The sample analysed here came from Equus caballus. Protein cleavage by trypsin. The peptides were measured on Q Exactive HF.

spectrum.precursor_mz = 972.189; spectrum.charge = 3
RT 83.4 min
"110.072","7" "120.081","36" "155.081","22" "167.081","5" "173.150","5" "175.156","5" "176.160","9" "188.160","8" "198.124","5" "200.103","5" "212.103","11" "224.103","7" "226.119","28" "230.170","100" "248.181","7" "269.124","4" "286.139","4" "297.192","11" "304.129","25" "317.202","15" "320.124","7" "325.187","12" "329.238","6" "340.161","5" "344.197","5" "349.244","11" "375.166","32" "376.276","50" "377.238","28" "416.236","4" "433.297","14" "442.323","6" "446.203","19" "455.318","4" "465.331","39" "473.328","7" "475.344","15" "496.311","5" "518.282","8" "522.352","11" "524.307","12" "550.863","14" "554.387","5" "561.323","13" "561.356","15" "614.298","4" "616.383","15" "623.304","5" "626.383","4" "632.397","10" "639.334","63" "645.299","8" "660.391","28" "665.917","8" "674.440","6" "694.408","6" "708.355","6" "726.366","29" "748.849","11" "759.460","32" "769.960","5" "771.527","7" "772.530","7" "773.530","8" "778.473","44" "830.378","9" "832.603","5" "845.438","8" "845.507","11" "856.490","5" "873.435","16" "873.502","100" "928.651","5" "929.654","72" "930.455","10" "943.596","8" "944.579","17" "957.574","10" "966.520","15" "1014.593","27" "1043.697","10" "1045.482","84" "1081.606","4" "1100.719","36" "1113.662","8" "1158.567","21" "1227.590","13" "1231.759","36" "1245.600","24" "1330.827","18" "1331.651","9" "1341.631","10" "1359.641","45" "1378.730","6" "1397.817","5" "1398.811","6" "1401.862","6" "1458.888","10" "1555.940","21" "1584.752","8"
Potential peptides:
- (+229.16)-FFDSFGDLSNPGAVMGNPK(+229.16)VK(+229.16) (99%)
Mods: a TMT 6/10/11-plex tag on the N-terminus, a TMT 6/10/11-plex tag on K19 and a TMT 6/10/11-plex tag on K21
Elemental formula: C125[13C]12H211N28[15N]3O36S
Share of listed intensity explained: 64%
Backbone bonds with an ion: 20 of 20
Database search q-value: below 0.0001
Taxon: Equus caballus
Neutral mass: 2913.545 Da
Order not shown by the fragments: none
Annotated peaks: F immonium (120.081), int. PG (155.081), int. NP (212.103), int. PGA (226.119), whole tag (230.170), int. NPG (269.124), int. GDL (286.139), int. FGD (320.124), int. PGAV (325.187), int. NPGA (340.161), a1+ (349.244), y1+ (376.276), b1+ (377.238), int. PK(+229.16) (455.318), y4++ (465.331), y2+ (475.344), a2+ (496.311), y5++ (522.352), b2+ (524.307), y6++ (550.863), int. PK(+229.16)V (554.387), y7++ (616.383), int. GNPK(+229.16) (626.383), b3+ (639.334), y8++ (665.917), b4-H2O+ (708.355), b4+ (726.366), y11-NH3++ (769.960), y11++ (778.473), y3+ (832.603), a5+ (845.438), b5+ (873.435), y4+ (929.654), b6+ (930.455), p-NH3+++ (966.520), y5+ (1043.697), b7+ (1045.482), y6+ (1100.719), b8+ (1158.567), b9-H2O+ (1227.590), y7+ (1231.759), b9+ (1245.600), y8+ (1330.827), a10+ (1331.651), b10-H2O+ (1341.631), b10+ (1359.641), y9+ (1401.862), y10+ (1458.888), y11+ (1555.940), b13+ (1584.752)